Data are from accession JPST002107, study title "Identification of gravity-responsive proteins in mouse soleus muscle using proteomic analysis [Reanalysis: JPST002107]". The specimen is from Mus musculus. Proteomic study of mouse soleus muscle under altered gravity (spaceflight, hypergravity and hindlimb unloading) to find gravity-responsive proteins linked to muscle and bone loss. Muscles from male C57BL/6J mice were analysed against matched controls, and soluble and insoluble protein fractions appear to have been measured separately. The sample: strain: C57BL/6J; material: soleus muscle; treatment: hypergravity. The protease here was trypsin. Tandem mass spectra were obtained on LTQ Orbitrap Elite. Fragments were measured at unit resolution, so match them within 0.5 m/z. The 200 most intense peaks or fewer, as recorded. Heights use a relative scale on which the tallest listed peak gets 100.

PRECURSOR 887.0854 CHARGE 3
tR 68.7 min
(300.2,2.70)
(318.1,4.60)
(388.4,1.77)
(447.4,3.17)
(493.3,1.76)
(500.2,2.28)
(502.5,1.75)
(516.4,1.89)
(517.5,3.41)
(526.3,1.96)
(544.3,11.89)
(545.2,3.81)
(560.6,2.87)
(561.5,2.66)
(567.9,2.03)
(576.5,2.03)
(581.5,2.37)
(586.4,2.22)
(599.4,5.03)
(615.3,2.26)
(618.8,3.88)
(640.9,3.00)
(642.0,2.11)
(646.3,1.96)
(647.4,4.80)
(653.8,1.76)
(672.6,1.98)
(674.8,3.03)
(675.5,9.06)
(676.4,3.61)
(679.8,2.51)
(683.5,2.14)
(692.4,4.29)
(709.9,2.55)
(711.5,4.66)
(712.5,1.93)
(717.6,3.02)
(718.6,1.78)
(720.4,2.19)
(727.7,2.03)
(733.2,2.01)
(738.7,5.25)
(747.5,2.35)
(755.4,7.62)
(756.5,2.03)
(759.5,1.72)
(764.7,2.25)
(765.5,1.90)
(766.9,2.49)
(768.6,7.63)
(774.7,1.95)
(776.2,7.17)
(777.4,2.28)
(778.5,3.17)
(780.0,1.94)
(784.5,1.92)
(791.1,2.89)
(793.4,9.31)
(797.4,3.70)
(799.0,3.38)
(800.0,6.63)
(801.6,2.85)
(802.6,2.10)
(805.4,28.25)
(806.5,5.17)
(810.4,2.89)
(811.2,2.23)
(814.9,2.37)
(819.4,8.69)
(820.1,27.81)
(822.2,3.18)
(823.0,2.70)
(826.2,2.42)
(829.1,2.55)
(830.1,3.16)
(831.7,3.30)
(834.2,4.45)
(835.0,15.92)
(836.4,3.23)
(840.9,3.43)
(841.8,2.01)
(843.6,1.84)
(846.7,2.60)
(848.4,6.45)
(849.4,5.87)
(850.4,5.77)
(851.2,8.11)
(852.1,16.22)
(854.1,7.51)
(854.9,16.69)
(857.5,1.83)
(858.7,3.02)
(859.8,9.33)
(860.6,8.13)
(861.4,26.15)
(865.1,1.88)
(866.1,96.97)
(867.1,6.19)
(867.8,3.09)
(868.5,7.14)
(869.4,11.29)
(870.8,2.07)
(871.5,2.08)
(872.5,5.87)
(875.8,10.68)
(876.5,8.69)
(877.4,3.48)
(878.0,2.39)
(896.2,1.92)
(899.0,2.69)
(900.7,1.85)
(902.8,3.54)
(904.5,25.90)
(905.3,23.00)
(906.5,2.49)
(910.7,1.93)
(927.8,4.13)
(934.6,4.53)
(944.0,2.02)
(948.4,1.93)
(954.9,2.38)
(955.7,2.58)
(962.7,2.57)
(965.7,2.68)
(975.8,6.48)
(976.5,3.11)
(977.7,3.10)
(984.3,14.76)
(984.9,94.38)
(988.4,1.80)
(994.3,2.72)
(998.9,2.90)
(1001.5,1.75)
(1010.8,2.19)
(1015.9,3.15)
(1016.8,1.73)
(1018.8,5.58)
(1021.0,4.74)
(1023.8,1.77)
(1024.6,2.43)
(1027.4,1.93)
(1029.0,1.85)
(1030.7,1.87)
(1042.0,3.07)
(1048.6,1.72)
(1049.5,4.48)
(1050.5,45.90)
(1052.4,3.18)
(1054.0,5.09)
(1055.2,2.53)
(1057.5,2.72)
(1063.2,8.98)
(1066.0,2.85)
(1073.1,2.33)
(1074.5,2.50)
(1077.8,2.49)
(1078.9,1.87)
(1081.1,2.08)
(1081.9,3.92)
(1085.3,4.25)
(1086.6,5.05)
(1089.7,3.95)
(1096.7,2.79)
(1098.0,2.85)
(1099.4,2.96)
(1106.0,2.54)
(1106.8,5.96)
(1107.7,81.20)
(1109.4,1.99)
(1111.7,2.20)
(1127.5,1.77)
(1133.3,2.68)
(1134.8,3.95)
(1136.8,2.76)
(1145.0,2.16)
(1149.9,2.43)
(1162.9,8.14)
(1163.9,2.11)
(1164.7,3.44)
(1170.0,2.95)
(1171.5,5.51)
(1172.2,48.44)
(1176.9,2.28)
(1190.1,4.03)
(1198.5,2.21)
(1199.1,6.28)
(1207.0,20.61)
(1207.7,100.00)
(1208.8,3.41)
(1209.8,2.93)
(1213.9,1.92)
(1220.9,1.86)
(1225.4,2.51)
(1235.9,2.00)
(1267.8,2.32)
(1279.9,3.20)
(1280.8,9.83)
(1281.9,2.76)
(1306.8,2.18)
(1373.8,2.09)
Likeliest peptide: VFAENMC[+57.0215]GLSEDATMTK[+57.0215]ESAVIAK [0.35] / VFAENMC[+57.0215]GLSEDATM[+57.0215]TKESAVIAK [0.25] / VFAENMC[+57.0215]GLSEDATMTKE[+57.0215]SAVIAK [0.05] / other [0.35]
Measured neutral mass: 2658.234 Da
Assignments, assuming the first: 819.4: y15(2+) | 875.8: y16(2+) | 904.5: y17(2+) | 984.9: y18(2+) | 1050.5: y19(2+) | 1207.0: y22(2+) | 805.4: y22(3+) | 1280.8: y23(2+) | 318.1: b3 | 852.1: b7 | 544.3: b5-NH3 | 545.2: b5-NH3 isotope